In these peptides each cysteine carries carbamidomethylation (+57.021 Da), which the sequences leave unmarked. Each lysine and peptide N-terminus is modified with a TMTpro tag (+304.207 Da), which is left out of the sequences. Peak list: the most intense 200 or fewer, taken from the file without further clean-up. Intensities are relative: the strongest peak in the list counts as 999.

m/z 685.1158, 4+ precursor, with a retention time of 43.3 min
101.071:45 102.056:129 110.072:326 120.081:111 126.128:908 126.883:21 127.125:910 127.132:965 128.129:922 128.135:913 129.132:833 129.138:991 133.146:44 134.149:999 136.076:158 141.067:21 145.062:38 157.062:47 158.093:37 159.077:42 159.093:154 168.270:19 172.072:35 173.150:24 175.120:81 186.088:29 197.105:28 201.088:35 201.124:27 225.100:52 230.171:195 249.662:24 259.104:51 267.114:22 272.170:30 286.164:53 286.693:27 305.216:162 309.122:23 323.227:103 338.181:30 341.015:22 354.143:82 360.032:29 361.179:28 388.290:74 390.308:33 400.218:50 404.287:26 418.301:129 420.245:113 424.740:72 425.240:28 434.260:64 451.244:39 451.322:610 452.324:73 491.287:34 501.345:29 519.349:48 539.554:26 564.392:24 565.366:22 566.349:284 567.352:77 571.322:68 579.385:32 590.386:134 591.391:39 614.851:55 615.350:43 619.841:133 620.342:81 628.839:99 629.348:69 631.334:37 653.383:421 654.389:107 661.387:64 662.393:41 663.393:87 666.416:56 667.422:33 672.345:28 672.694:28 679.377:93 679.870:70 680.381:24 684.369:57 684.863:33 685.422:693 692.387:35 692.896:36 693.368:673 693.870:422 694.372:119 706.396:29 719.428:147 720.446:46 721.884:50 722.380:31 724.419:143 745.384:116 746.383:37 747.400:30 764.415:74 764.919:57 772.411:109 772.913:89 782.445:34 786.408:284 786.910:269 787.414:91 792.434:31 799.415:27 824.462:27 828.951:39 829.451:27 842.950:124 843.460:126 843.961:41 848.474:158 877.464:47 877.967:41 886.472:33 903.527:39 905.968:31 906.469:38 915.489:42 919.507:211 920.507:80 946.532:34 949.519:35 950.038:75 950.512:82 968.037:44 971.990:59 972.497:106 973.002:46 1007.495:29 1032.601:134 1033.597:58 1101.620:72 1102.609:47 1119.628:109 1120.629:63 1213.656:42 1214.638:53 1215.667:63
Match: ITAEEAISHEWISGNAASDK (very high, 99%)
Mods: only the fixed ones | Formula: C107[13C]14H191N27[15N]4O40 | Theoretical neutral mass: 2736.4216 Da | Backbone bonds with an ion: 16 of 19 | Source protein: CaM kinase-like vesicle-associated protein (Camkv, Q3UHL1) | Protein positions: 275-294 | Measured neutral mass: 2736.434 Da | Order taken from the database: H9-E10, G14-A16
Assignments:
102.06,imm(E)
110.07,imm(H)
126.13,reporter
127.13,reporter
127.13,reporter
128.13,reporter
128.14,reporter
129.13,reporter
129.14,reporter
133.15,reporter
134.15,reporter
141.07,internal AS-H2O
145.06,internal SG
158.09,internal NA-CO
159.08,internal AS
159.09,imm(W)
172.07,internal GN
186.09,internal NA
197.11,internal SH-CO
201.09,internal AE
201.12,internal IS
225.10,internal SH
259.10,internal SGN
305.22,tag ion
338.18,internal ISH
354.14,internal SHE
390.31,a1
418.30,b1
451.32,y1
452.32,y1 13C
519.35,b2
566.35,y2
567.35,y2 13C
590.39,b3
591.39,b3 13C
619.84,b9-H2O 2+
620.34,b9-H2O 2+ 13C
653.38,y3
654.39,y3 13C
693.37,b10 2+
693.87,b10 2+ 13C
694.37,b10 2+ 13C2
719.43,b4
724.42,y4
786.41,b11 2+
786.91,b11 2+ 13C
787.41,b11 2+ 13C2
842.95,b12 2+
848.47,b5
877.46,b13-H2O 2+
877.97,b13-H2O 2+ 13C
886.47,b13 2+
905.97,b14-H2O 2+
906.47,b14-H2O 2+ 13C
919.51,b6
920.51,b6 13C
1032.60,b7
1033.60,b7 13C
1101.62,b8-H2O
1119.63,b8
1120.63,b8 13C

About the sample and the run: In terms of species, the sample is from Mus musculus. The sample: material: medial prefrontal cortex. Proteolysis was carried out with trypsin. Mass spectrometer used: Orbitrap Fusion Lumos.